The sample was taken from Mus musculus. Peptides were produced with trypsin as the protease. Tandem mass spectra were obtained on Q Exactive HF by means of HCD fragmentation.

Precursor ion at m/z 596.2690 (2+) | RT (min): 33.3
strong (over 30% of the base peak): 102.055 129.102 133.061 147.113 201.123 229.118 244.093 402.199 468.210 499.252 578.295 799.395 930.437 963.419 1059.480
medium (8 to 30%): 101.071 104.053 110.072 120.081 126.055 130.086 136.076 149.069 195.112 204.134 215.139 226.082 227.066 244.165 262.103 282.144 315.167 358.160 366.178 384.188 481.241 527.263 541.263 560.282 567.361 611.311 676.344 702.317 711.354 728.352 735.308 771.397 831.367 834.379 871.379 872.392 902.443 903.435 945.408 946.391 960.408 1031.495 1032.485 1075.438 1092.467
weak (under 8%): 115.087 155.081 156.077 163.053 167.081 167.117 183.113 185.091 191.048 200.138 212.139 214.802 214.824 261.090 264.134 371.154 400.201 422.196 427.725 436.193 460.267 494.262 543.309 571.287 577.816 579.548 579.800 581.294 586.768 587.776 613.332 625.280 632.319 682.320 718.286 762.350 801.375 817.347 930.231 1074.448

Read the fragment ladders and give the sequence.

The precursor is at m/z 596.2690, its charge is 2+, and its neutral mass is 1190.523 Da.

y series, read from the C-terminus, starting from water plus a proton (19.018):
y1 133.061: +114.043 = N
y2 262.103: +129.042 = E
y(n) 735.308: +473.205 = a gap, left open
y(n) 834.379: +99.071 = V
y(n) 963.419: +129.040 = E
y(n) 1092.467: +129.048 = E
Gap between the last y ion and the whole peptide (MH+): 99.06 = V

Take a proton (1.007) as the start and read the b series from the N-terminus:
b2 229.118: +228.111 = a gap, perhaps D + L/I, or E + V, or M + P
b3 358.160: +129.042 = E
b5 613.332: +255.172 = a gap, perhaps R + V
b6 728.352: +115.020 = D
b7 799.395: +71.043 = A
b8 930.437: +131.042 = M
b9 1059.480: +129.043 = E
From the last b ion up to MH+ less water: 114.04 = N

b 613.332 plus y 735.308 differs from the neutral mass plus two protons by 156.10 = R

The sequence assigned to this spectrum is VEEVRDAMEN, and its computed mass is 1190.524 Da.

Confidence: 99%
Ion assignments:
| m/z | ion |
|---|---|
| 102.06 | Imm-E |
| 104.05 | Imm-M |
| 133.06 | y1 |
| 201.12 | a2 |
| 229.12 | b2 |
| 244.09 | y2-18 |
| 262.10 | y2 |
| 358.16 | b3 |
| 400.20 | b7^2 |
| 613.33 | b5 |
| 718.29 | y6-17 |
| 728.35 | b6 |
| 735.31 | y6 |
| 771.40 | a7 |
| 799.40 | b7 |
| 817.35 | y7-17 |
| 834.38 | y7 |
| 902.44 | a8 |
| 930.44 | b8 |
| 945.41 | y8-18 |
| 946.39 | y8-17 |
| 963.42 | y8 |
| 1059.48 | b9 |
| 1074.45 | y9-18 |
| 1075.44 | y9-17 |
| 1092.47 | y9 |